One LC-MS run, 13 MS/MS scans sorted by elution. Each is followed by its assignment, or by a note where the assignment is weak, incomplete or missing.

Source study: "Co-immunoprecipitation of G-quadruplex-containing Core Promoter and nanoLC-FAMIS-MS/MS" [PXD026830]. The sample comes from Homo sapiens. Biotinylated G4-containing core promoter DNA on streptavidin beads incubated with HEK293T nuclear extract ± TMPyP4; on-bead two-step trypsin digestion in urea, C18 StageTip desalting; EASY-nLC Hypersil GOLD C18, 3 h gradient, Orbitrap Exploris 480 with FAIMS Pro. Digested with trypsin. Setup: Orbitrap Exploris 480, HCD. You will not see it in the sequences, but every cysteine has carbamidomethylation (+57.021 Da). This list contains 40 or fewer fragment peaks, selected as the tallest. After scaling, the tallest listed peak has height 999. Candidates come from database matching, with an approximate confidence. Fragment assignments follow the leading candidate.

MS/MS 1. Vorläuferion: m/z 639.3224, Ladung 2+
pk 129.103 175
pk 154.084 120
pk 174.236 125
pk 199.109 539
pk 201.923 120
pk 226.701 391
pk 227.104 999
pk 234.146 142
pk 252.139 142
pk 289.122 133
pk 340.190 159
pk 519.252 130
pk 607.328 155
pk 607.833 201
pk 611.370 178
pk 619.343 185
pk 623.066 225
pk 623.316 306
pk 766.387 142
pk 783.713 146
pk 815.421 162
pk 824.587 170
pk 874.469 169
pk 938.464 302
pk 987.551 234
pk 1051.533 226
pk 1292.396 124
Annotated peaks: 234.15 is y2, 619.34 is y6, 766.39 is y7, 938.46 is y9, 1051.53 is y10, 227.10 is b2, 340.19 is b3, 129.10 is y1-H2O, 874.47 is y9-CH4SO, 987.55 is y10-CH4SO, 199.11 is a2, 607.33 is precursor-CH4SO++, 607.83 is precursor-CH4SO++ isotope
Best hit: PEITAM[+15.9949]KADASK
Match confidence: 75%

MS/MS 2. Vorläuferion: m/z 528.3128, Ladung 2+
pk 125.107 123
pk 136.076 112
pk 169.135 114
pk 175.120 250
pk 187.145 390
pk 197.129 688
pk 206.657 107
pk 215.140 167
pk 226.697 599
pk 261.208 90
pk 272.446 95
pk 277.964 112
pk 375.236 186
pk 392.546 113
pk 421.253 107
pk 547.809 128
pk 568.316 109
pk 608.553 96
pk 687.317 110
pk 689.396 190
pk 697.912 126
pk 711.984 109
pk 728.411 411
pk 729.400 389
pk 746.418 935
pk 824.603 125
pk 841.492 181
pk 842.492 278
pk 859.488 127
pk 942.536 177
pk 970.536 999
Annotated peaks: 175.12 is y1, 375.24 is y3, 689.40 is y6, 746.42 is y7, 942.54 is y9, 197.13 is b2, 568.32 is b6, 728.41 is y7-H2O, 841.49 is y8-H2O, 421.25 is y8-H2O++, 169.14 is a2
Best hit: LT[-18.0106]IGSNLSIR
Match confidence: 30%
Next best: LTIGS[-18.0106]NLSIR, 15%
Positional isomers that this scan does not fully resolve.

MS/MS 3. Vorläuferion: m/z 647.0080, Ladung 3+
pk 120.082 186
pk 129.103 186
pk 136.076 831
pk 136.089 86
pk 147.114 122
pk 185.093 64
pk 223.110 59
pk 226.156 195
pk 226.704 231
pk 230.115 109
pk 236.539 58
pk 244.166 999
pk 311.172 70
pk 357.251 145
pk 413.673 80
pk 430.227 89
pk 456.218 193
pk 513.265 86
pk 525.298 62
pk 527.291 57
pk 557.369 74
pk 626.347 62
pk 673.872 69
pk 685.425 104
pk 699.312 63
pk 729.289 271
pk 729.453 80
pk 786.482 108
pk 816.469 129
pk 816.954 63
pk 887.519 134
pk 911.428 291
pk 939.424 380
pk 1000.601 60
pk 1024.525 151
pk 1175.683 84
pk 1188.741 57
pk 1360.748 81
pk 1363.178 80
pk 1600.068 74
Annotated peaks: 147.11 is y1, 244.17 is y2, 357.25 is y3, 557.37 is y5, 685.43 is y6, 786.48 is y7, 887.52 is y8, 1000.60 is y9, 816.47 is y16++, 729.29 is b8, 939.42 is b10, 129.10 is y1-H2O, 226.16 is y2-H2O, 911.43 is a10, 230.12 is int(TQ), 136.08 is Imm-Y
Best hit: GSYGDLGGPIITTQVTIPK, carrying a sodium ion in place of a proton (+21.982 Da) at an undetermined site
Match confidence: 90%

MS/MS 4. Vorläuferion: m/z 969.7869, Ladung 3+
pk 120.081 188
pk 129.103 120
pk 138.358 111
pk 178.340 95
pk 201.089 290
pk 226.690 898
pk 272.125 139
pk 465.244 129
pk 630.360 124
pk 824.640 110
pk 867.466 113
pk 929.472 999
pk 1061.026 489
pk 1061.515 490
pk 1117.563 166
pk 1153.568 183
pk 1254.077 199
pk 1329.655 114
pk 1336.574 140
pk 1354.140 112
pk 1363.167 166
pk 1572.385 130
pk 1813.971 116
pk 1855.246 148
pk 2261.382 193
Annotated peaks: 630.36 is y6, 929.47 is y9, 465.24 is y9++, 1329.66 is y13, 1061.03 is y20++, 1117.56 is y21++, 1254.08 is y24++, 1354.14 is y26++, 201.09 is b2, 272.13 is b3, 1336.57 is b13
Best hit: AEAESDALPDDTVIESEALPSDIAAEAR with a sodium ion in place of a proton (+21.982 Da) (unlocalised)
Match confidence: 40%

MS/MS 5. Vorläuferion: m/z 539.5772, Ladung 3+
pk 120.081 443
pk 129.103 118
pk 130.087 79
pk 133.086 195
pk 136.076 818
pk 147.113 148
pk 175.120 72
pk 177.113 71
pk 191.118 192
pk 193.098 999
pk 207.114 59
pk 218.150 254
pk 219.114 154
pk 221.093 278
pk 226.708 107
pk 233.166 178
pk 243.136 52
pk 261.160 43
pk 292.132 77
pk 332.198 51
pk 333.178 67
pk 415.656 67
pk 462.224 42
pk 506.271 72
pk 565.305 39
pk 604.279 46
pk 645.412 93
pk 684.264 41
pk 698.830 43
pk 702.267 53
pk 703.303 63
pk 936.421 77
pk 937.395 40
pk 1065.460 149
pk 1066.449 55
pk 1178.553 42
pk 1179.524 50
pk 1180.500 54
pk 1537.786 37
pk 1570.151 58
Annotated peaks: 147.11 is y1, 218.15 is y2, 333.18 is y3, 462.22 is y4, 1065.46 is y9, 1178.55 is y10, 698.83 is y12++, 221.09 is b2, 292.13 is b3, 703.30 is b6, 129.10 is y1-H2O, 130.09 is y1-NH3, 193.10 is a2, 191.12 is int(AF-CO), 219.11 is int(AF), 233.17 is int(FI-CO), 261.16 is int(FI), 332.20 is int(AFI), 120.08 is Imm-F, 136.08 is Imm-Y
Best hit: GYAFIEFASFEDAK + a sodium ion in place of a proton (+21.982 Da) (site open)
Match confidence: 90%

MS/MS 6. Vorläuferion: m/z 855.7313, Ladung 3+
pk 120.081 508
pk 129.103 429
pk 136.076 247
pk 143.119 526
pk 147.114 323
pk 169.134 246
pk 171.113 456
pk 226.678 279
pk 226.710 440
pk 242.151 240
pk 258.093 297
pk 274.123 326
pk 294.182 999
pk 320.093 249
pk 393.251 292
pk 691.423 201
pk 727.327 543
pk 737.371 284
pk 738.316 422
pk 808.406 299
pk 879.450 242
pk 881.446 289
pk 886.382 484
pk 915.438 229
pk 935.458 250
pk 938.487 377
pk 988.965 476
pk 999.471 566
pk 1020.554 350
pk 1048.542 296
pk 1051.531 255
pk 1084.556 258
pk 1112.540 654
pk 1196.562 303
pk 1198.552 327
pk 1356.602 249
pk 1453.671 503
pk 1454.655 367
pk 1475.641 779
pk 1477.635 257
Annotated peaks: none
Best hit: no peptide assigned

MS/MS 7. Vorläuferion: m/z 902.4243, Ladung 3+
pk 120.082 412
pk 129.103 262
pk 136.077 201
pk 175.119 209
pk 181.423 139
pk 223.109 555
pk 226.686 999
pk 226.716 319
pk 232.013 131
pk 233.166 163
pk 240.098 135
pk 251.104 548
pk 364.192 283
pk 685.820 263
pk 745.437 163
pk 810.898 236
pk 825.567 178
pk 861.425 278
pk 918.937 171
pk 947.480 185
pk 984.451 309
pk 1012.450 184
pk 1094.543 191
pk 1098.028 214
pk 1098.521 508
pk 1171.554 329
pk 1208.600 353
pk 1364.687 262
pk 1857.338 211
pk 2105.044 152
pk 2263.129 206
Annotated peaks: none
Best hit: no confident match

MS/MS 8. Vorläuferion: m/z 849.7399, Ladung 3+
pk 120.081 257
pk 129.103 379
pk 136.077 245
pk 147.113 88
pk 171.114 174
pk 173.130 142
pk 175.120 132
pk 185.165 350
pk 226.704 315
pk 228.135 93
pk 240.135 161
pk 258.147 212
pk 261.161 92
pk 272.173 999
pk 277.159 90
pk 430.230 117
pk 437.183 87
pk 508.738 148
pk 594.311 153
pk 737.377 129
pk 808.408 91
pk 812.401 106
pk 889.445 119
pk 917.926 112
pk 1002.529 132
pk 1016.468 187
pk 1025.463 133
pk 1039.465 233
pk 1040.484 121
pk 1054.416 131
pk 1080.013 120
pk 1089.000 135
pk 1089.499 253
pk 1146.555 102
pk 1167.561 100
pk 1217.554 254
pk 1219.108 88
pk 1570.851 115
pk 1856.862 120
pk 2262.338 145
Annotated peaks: 147.11 is y1, 430.23 is y4, 1016.47 is y9, 508.74 is y9++, 1039.47 is y17++, 1089.00 is y18++, 1217.55 is y21++, 171.11 is b2, 258.15 is b3, 129.10 is y1-H2O, 889.45 is y15-H2O++, 240.14 is b3-H2O, 120.08 is Imm-F, 136.08 is Imm-Y, 1089.50 is y18++ isotope
Best hit: LGSLVDEFKELVYPPDYNPEGK + a potassium ion in place of a proton (+37.956 Da) (site open)
Match confidence: 40%

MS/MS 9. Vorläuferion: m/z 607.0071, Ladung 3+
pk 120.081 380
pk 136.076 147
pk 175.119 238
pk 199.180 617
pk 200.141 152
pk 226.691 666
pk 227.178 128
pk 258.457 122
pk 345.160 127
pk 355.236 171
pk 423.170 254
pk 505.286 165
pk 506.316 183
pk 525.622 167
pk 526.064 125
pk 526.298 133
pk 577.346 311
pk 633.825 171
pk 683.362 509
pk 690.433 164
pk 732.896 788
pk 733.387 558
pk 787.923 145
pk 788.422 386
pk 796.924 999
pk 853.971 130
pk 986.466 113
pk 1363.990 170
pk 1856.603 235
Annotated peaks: 175.12 is y1, 506.32 is y4, 577.35 is y5, 690.43 is y6, 633.83 is y11++, 683.36 is y12++, 732.90 is y13++, 796.92 is y14++, 227.18 is b2, 355.24 is b3, 787.92 is y14-H2O++, 788.42 is y14-NH3++, 199.18 is a2, 120.08 is Imm-F
Best hit: LLQVVEEPQALAAFLR plus a sodium ion in place of a proton (+21.982 Da), site not determined
Match confidence: 90%

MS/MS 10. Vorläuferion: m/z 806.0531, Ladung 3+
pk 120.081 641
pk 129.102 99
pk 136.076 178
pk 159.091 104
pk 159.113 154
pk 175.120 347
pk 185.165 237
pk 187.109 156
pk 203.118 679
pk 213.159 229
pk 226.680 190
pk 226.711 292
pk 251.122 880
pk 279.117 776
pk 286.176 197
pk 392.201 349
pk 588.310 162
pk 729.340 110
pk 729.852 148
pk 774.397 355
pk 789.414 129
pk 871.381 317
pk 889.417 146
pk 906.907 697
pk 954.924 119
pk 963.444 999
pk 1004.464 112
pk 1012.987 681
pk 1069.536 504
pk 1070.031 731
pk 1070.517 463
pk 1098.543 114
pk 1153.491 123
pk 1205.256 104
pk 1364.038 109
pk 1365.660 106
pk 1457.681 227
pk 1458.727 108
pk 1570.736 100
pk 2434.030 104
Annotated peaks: 175.12 is y1, 588.31 is y5, 774.40 is y6, 889.42 is y7, 871.38 is y14++, 906.91 is y15++, 963.44 is y16++, 1012.99 is y17++, 1069.54 is y18++, 279.12 is b2, 392.20 is b3, 954.92 is y16-NH3++, 1004.46 is y17-NH3++, 251.12 is a2, 185.17 is int(LV-CO), 213.16 is int(LV), 120.08 is Imm-F, 159.09 is Imm-W, 1070.03 is y18++ isotope
Best hit: FMLVLASNQPEQFDWAINDR, carrying a sodium ion in place of a proton (+21.982 Da) at an undetermined site
Match confidence: 40%

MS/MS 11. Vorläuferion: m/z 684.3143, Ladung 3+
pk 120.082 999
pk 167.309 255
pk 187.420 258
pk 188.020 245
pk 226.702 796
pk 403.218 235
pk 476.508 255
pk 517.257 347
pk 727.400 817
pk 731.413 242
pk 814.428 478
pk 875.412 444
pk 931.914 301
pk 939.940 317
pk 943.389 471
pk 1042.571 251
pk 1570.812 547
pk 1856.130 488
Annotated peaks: 403.22 is y3, 517.26 is y4, 727.40 is y6, 814.43 is y7, 875.41 is y14++, 939.94 is y15++, 943.39 is b8, 120.08 is Imm-F
Best hit: ATENDIYNFFSPLNPMR plus a sodium ion in place of a proton (+21.982 Da), site not determined
Match confidence: 40%

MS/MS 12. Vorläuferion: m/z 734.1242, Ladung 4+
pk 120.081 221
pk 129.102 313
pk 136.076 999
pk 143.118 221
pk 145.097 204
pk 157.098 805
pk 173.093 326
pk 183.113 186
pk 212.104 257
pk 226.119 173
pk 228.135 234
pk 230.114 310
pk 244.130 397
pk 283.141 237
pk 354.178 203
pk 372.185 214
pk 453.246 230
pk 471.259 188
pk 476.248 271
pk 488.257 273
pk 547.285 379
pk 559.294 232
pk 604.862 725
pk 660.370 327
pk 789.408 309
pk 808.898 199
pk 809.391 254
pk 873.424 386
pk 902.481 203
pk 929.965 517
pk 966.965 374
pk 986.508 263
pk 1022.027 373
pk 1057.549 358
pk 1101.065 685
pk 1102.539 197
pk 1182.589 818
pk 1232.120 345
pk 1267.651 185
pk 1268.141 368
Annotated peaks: 476.25 is y5, 547.29 is y6, 660.37 is y7, 789.41 is y8, 902.48 is y9, 808.90 is y15++, 873.42 is y16++, 929.97 is y17++, 986.51 is y18++, 1022.03 is y19++, 1057.55 is y20++, 1101.07 is y21++, 1182.59 is y22++, 1232.12 is y23++, 1267.65 is y24++, 157.10 is b2, 228.14 is b3, 471.26 is b6, 230.11 is y5-NH3++, 453.25 is b6-H2O, 129.10 is a2, 145.10 is int(AT-CO), 173.09 is int(AT), 226.12 is int(ATA-H2O), 244.13 is int(ATA), 136.08 is Imm-Y
Best hit: VGATAAVYSAAILEYLTAEVLELAGNASK plus a calcium ion in place of two protons (+37.947 Da), site not determined
Match confidence: 90%

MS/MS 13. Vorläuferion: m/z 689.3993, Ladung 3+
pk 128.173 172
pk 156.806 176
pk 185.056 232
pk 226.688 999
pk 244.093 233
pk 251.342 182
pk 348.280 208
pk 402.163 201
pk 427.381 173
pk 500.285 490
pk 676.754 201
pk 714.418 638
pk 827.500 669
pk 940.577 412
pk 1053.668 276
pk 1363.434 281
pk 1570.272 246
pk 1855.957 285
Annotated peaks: 500.29 is y4, 714.42 is y6, 827.50 is y7, 940.58 is y8, 1053.67 is y9, 244.09 is b2, 402.16 is b4
Best hit: NESAIVSAIQILLTLLET[-18.0106]R
Match confidence: 25%
Next best: NESAIVSAIQILLTLLE[-18.0106]TR, 10%
Positional isomers that this scan does not fully resolve.